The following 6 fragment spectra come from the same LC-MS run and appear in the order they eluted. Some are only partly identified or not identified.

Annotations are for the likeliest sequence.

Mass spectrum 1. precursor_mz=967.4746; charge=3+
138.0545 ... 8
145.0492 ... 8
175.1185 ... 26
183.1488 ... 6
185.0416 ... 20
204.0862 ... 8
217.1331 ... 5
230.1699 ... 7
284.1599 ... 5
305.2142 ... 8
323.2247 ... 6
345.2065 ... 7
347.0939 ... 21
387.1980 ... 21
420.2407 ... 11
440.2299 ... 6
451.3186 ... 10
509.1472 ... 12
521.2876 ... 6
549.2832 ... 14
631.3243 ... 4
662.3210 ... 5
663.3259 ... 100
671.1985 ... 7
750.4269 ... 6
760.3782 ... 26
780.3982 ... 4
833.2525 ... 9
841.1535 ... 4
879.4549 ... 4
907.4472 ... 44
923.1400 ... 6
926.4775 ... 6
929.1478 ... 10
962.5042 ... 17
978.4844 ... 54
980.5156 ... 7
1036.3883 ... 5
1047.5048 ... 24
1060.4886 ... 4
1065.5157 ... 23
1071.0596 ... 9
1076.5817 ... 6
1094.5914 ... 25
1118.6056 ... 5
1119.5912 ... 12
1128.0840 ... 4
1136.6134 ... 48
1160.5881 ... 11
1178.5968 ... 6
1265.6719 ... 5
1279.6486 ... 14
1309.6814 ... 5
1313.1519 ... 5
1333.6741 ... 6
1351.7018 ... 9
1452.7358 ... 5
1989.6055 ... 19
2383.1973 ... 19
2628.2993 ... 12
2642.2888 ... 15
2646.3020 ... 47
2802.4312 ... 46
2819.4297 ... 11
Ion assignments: 175.1185 [y1 +R] | 387.1980 [y3 +PD] | 420.2407 [b1 +[TMTpro]-D] | 549.2832 [b2 +E] | 663.3259 [b3 +N] | 760.3782 [b4 +P] | 907.4472 [b5 +F] | 978.4844 [b6 +A] | 1065.5157 [b7 +S] | 1178.5968 [b8 +L] | 1279.6486 [b9 +T] | 926.4775 [y9-H3PO4] | 1136.6134 [y11-H3PO4] | 1351.7018 [y13-H3PO4] | 2383.1973 [y23-H3PO4] | 1047.5048 [b7-H2O] | 1160.5881 [b8-H2O] | 2628.2993 [b23-H3PO4] | 521.2876 [a2] | 879.4549 [a5] | 305.2142 [tag ion]
Best hit: [TMTpro]-DENPFASLTATSQPIATAARS[Phospho]PDR, probability 0.90; or [TMTpro]-DENPFASLTATSQPIAT[Phospho]AARSPDR, probability 0.05
Precursor error: -0.6 ppm | Intensity explained: 52% | Order not shown by the fragments: A10-S21, P22-D23

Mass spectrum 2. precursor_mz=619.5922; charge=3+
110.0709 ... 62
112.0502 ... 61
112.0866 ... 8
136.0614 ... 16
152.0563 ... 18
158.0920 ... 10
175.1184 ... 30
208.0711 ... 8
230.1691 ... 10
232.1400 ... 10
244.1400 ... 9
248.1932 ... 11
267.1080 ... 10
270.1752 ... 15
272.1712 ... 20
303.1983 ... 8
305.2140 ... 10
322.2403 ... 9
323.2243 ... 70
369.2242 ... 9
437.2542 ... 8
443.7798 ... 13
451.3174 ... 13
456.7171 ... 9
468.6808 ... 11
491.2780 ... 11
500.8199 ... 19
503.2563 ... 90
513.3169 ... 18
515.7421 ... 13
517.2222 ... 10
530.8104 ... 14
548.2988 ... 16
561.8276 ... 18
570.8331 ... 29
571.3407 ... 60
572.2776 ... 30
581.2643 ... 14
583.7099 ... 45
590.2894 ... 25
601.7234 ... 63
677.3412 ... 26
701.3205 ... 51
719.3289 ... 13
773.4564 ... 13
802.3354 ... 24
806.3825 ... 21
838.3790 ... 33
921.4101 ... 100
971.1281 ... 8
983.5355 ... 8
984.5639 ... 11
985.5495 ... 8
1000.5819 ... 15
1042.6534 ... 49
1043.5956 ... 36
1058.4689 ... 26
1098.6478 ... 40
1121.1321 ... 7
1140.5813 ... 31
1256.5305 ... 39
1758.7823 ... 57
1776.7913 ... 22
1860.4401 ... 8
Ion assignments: 175.1184 [y1 +R] | 232.1400 [y2 +G] | 503.2563 [y5 +PSS] | 468.6808 [y8++ +HES[Phospho]] | 491.2780 [b2 +[TMTpro]-GE] | 548.2988 [b3 +G] | 677.3412 [b4 +E] | 806.3825 [b5 +E] | 921.4101 [b6 +D] | 1058.4689 [b7 +H] | 158.0920 [y1-NH3] | 572.2776 [y6-H3PO4] | 701.3205 [y7-H3PO4] | 838.3790 [y8-H3PO4] | 1256.5305 [b9-H3PO4] | 110.0709 [imm. H] | 112.0866 [imm. R-NH3] | 305.2140 [tag ion]
Best hit: [TMTpro]-GEGEEDHES[Phospho]PSSGR, probability 0.99
Precursor error: +0.1 ppm | Intensity explained: 37% | Protein's organism: Mus musculus | Order not shown by the fragments: G1-E2, E8-S9, P10-S12

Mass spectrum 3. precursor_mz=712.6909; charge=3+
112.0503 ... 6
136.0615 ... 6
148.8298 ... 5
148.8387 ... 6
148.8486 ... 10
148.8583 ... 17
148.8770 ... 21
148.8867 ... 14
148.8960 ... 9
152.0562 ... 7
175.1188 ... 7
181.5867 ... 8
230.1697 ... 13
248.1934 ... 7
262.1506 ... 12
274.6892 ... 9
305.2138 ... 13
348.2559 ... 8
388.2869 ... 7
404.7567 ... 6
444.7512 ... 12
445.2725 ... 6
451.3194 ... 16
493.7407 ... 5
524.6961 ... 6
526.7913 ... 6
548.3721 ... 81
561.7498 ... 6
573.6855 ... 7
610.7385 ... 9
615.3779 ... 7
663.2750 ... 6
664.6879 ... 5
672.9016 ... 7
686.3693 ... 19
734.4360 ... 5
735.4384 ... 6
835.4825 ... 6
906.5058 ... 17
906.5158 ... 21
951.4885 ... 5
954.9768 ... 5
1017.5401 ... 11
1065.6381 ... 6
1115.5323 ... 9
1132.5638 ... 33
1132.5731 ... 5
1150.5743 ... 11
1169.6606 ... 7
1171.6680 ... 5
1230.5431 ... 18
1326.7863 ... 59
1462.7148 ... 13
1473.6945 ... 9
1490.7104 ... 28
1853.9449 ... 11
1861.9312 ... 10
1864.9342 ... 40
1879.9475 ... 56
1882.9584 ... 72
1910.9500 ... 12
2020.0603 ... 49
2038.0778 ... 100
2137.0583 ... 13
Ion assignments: 451.3194 [y1 +K[TMTpro]] | 548.3721 [y2 +P] | 274.6892 [y2++] | 734.4360 [y4 +GE] | 835.4825 [y5 +T] | 906.5158 [y6 +A] | 493.7407 [b5++] | 1230.5431 [b7 +ED] | 1132.5731 [y8-H2O] | 444.7512 [b5-H3PO4++] | 1017.5401 [b6-H3PO4] | 1132.5638 [b7-H3PO4] | 1490.7104 [b11-H3PO4] | 305.2138 [tag ion]
Best hit: [TMTpro]-RRS[Phospho]SDEDATGEPK[TMTpro], probability 0.50; or [TMTpro]-RRSS[Phospho]DEDATGEPK[TMTpro], probability 0.45
Protein's organism: Mus musculus

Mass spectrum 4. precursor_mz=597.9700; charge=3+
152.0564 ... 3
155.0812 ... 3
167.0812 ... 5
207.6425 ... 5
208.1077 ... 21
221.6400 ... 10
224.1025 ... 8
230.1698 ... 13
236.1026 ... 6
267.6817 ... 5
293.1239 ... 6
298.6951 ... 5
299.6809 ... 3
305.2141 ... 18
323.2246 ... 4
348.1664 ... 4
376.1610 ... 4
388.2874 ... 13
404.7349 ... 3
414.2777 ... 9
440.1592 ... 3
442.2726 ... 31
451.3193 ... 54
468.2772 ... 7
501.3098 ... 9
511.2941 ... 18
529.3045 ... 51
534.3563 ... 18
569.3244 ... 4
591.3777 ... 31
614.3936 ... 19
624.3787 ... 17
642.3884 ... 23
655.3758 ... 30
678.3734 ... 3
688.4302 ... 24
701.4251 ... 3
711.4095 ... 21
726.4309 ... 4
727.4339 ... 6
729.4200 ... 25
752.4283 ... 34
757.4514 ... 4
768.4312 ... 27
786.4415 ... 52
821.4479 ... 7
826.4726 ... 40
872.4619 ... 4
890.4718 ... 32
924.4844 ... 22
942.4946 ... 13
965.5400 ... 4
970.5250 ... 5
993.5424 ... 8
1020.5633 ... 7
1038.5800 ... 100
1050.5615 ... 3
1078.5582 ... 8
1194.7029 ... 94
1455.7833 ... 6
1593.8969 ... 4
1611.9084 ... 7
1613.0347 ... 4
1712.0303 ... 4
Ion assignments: 451.3193 [y1 +K[TMTpro]] | 299.6809 [y2++ +M[Oxidation]] | 655.3758 [y3 +G] | 752.4283 [y4 +P] | 442.2726 [b1 +[TMTpro]-H] | 221.6400 [b1++] | 529.3045 [b2 +S] | 642.3884 [b3 +L] | 729.4200 [b4 +S] | 786.4415 [b5 +G] | 534.3563 [y2-CH4SO] | 267.6817 [y2-CH4SO++] | 591.3777 [y3-CH4SO] | 688.4302 [y4-CH4SO] | 821.4479 [y5-H3PO4] | 511.2941 [b2-H2O] | 624.3787 [b3-H2O] | 711.4095 [b4-H2O] | 768.4312 [b5-H2O] | 942.4946 [b7-H3PO4] | 414.2777 [a1] | 501.3098 [a2] | 614.3936 [a3] | 701.4251 [a4] | 155.0812 [int PG] | 305.2141 [tag ion]
Best hit: [TMTpro]-HSLSGSS[Phospho]PGM[Oxidation]K[TMTpro], probability 0.90; or [TMTpro]-HSLSGS[Phospho]SPGM[Oxidation]K[TMTpro], probability 0.10
Precursor error: -0.1 ppm | Intensity explained: 53% | Protein's organism: Mus musculus | Order not shown by the fragments: S6-S7

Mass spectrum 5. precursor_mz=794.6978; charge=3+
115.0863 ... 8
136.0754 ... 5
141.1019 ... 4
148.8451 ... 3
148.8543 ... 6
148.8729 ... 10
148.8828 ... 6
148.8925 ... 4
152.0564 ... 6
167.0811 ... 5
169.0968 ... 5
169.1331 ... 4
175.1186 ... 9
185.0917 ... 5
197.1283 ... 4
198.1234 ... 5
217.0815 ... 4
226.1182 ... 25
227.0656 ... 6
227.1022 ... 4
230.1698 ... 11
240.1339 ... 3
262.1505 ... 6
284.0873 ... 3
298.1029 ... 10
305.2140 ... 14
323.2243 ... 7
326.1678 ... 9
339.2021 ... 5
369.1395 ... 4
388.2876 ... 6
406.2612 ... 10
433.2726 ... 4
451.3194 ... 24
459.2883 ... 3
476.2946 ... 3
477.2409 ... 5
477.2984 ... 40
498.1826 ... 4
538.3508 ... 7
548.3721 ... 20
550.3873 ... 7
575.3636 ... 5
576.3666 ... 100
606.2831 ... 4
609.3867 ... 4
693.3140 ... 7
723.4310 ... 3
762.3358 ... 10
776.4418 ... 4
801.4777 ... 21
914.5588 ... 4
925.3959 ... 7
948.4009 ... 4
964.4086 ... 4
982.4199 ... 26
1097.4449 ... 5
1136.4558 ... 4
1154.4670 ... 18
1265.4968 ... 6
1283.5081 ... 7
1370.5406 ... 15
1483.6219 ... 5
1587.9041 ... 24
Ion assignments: 175.1186 [y1 +R] | 262.1505 [y2 +S] | 477.2409 [y4 +NT] | 606.2831 [y5 +E] | 693.3140 [y6 +S] | 406.2612 [b1 +[TMTpro]-T] | 477.2984 [b2 +A] | 576.3666 [b3 +V] | 801.4777 [b5 +PQ] | 914.5588 [b6 +L] | 762.3358 [y7-H3PO4] | 925.3959 [y8-H3PO4] | 982.4199 [y9-H3PO4] | 1097.4449 [y10-H3PO4] | 1154.4670 [y11-H3PO4] | 1283.5081 [y12-H3PO4] | 1370.5406 [y13-H3PO4] | 1483.6219 [y14-H3PO4] | 459.2883 [b2-H2O] | 548.3721 [a3] | 169.1331 [int VP-CO] | 197.1283 [int VP] | 198.1234 [int PQ-CO] | 217.0815 [int SE] | 226.1182 [int PQ] | 339.2021 [int PQL] | 136.0754 [imm. Y] | 305.2140 [tag ion]
Best hit: [TMTpro]-TAVPQLSEGDGYS[Phospho]SENTSR, probability 0.95
Precursor error: +0.3 ppm | Intensity explained: 62% | Protein's organism: Mus musculus | Order not shown by the fragments: P4-Q5, S7-S13, N16-T17

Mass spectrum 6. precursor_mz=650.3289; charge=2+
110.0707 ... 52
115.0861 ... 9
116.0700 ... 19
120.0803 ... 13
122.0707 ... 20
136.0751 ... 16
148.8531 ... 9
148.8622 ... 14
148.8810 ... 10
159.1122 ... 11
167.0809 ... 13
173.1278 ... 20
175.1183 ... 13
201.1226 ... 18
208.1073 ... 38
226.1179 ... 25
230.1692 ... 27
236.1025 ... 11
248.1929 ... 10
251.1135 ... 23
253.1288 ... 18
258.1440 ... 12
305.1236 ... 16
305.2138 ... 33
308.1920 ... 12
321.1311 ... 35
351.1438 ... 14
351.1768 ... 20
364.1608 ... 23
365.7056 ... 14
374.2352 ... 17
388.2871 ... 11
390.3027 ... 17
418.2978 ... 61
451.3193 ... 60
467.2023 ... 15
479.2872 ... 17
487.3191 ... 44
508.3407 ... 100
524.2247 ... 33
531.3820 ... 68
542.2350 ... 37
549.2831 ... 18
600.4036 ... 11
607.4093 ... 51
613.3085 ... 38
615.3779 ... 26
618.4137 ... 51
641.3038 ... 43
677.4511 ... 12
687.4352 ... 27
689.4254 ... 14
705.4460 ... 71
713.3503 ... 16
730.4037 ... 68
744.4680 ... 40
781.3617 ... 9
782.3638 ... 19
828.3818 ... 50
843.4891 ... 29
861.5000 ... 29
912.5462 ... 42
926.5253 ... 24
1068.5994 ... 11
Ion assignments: 116.0700 [y1 +P] | 418.2978 [b1 +[TMTpro]-L] | 531.3820 [b2 +L] | 618.4137 [b3 +S] | 705.4460 [b4 +S] | 226.1179 [y2-H2O] | 600.4036 [b3-H2O] | 687.4352 [b4-H2O] | 861.5000 [b6-H3PO4] | 390.3027 [a1] | 677.4511 [a4] | 305.2138 [tag ion]
Best hit: [TMTpro]-LLSSSS[Phospho]PQP, probability 0.90; or [TMTpro]-LLSSS[Phospho]SPQP, probability 0.10
Precursor error: -0.9 ppm | Intensity explained: 24% | Protein's organism: Mus musculus | Order not shown by the fragments: S5-Q8

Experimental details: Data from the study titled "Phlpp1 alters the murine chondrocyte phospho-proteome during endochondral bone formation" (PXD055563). Derived from Mus musculus. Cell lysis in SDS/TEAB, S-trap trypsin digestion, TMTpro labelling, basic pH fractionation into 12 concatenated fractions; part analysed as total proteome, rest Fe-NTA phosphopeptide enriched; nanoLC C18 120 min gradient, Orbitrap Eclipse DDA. Sample details: material: chondrocytes; extract: phosphopeptide enriched (Fe-NTA); fraction: 12. The proteins underwent trypsin digestion.